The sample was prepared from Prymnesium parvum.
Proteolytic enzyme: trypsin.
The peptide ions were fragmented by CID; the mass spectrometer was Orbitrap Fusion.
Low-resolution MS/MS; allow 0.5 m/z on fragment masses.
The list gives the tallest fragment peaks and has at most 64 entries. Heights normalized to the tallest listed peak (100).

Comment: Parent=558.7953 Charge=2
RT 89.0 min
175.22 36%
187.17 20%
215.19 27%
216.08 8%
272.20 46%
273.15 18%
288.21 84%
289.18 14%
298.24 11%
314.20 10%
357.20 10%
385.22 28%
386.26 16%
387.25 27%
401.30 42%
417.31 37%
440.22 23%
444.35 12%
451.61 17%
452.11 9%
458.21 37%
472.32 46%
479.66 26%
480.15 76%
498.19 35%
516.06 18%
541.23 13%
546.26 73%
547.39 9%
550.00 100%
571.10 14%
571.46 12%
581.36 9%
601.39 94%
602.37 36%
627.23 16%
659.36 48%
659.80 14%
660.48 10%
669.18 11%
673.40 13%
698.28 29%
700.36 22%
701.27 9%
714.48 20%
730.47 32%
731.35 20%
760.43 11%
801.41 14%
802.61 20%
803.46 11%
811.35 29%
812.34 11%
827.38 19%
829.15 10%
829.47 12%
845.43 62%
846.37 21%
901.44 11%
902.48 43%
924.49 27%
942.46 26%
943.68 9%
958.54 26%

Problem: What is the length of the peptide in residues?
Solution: 10 residues in total.

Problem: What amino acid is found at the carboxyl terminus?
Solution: That is arginine (R).

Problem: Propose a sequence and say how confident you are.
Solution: SALDALEEIR
How sure: 99%

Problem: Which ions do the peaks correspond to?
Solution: 175.22 (y1); 272.20 (b3); 288.21 (y2); 387.25 (b4); 417.31 (y3); 440.22 (b5-18); 458.21 (b5); 546.26 (y4); 547.39 (y4 M+1); 550.00 (parent-18^2); 571.46 (b6); 659.36 (y5); 700.36 (b7); 701.27 (b7 M+1); 730.47 (y6); 811.35 (b8-18); 812.34 (b8-18 M+1); 829.47 (b8); 845.43 (y7); 846.37 (y7 M+1); 924.49 (b9-18); 942.46 (b9); 958.54 (y8)

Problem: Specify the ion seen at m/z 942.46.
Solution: What appears at m/z 942.46 is b9, namely the first 9 residues (SALDALEEI), charge 1+.

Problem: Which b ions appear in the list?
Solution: b3, b4, b5, b6, b7, b8 and b9.